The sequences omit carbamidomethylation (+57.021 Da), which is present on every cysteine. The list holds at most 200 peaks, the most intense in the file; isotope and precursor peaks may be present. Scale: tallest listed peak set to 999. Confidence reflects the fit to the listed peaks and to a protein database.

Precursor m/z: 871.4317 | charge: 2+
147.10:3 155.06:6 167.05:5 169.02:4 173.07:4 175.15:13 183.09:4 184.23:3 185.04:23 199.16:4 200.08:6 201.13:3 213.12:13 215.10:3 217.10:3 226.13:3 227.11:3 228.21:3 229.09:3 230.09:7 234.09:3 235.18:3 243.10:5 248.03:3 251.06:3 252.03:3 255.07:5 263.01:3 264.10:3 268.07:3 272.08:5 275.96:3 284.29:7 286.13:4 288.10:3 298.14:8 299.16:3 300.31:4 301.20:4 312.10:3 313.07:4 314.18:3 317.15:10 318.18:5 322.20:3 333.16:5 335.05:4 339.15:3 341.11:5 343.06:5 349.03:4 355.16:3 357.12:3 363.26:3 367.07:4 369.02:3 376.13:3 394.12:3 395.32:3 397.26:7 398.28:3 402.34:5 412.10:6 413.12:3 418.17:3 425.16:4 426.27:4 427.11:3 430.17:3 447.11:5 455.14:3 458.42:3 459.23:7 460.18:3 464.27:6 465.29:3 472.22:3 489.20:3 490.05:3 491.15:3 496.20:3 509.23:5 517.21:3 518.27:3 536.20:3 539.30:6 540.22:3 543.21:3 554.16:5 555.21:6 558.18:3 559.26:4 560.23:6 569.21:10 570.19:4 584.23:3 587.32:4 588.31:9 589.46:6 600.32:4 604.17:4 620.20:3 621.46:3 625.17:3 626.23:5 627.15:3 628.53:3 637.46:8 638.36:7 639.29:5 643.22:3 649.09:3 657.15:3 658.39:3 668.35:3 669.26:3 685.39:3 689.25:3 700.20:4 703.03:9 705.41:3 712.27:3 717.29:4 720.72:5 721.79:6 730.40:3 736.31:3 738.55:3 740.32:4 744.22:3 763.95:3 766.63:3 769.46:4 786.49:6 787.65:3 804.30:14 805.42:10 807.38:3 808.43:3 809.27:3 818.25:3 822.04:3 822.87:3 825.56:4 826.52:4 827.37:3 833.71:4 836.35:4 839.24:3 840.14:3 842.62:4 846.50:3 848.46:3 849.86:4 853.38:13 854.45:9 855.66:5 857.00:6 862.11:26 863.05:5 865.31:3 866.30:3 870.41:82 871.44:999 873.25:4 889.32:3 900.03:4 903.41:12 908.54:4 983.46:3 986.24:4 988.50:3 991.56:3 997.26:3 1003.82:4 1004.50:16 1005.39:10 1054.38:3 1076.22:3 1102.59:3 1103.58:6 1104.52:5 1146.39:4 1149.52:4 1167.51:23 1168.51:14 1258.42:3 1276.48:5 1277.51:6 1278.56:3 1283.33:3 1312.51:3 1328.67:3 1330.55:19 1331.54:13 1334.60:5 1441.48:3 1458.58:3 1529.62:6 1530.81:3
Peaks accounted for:
322.20 → y2 +HR(+10.01)
459.23 → y3 +H
588.31 → y4 +E
804.30 → y6 +TD
903.41 → y7 +V
1004.50 → y8 +T
1167.51 → y9 +Y
1330.55 → y10 +Y
1458.58 → y11 +Q
1529.62 → y12 +A
213.12 → b2 +VL
167.05 → y1-H2O
558.18 → b5-NH3
862.11 → parent-H2O^2+
460.18 → y3 iso1
1005.39 → y8 iso1
1168.51 → y9 iso1
1331.54 → y10 iso1
1530.81 → y12 iso1
Possible peptides:
1. VLAQYYTVTDEHHR(+10.01) (confident)
Modifications: a heavy SILAC label on R14; Molecular formula: C71[13C]6H114N18[15N]4O24; Precursor error: +1.7 ppm; Bonds covered: 10 of 13; Protein match: Cell growth-regulating nucleolar protein (LYAR, Q9NX58); Species: Homo sapiens; Order not fixed by the main ion series: V1-L2, T9-D10, H13-R14

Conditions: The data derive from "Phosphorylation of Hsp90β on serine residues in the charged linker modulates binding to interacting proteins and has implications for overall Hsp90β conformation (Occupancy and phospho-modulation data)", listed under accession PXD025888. Origin (species): Homo sapiens. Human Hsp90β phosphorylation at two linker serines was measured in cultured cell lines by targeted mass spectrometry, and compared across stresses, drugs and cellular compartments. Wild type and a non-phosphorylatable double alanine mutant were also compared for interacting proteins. The measurements were made on Orbitrap Fusion. Fragments were measured at unit resolution, so match them within 0.5 m/z.